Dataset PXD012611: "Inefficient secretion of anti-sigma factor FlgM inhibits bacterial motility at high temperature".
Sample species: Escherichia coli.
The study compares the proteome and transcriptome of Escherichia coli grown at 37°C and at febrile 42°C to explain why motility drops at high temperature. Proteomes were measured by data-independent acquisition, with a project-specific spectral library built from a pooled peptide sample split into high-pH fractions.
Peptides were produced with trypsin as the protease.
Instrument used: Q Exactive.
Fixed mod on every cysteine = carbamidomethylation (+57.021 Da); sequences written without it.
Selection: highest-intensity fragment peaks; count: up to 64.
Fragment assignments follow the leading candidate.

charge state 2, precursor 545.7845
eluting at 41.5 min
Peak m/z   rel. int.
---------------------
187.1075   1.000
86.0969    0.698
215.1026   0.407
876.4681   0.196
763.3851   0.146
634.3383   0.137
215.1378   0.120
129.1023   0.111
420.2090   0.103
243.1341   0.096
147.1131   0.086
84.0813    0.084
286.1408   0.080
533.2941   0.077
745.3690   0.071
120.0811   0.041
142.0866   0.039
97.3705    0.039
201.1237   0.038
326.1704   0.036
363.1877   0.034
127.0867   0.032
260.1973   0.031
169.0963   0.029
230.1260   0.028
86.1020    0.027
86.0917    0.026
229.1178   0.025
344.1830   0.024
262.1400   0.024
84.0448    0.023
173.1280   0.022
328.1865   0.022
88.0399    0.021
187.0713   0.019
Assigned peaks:
147.1131  y1+ +K
262.1400  y2+ +D
363.1877  y3+ +T
420.2090  y4+ +G
533.2941  y5+ +L
634.3383  y6+ +T
763.3851  y7+ +E
876.4681  y8+ +L
215.1026  b2+ +DV
328.1865  b3+ +L
129.1023  y1-H2O+
745.3690  y7-H2O+
88.0399  a1+
187.1075  a2+
215.1378  internal TL
243.1341  internal LE
326.1704  internal LET-H2O
344.1830  internal LET
84.0448  Imm-E-H2O
84.0813  Imm-K-NH3
86.0969  Imm-L/I
Candidate: DVLETLGTDK
P(correct): 99%
Lower-ranked matches: none in contention
PTMs: none; Molecular formula: C46H79N11O19; Error: -0.8 ppm; Share of listed intensity explained: 88%; Bond coverage: 8 of 9; Source protein: UPF0301 protein YqgE (yqgE, Q8XCW1); Position in protein: 110-119; Protein's organism: Escherichia coli; Observed mass: 1089.554 Da; Residues whose order the peaks leave open: D1-V2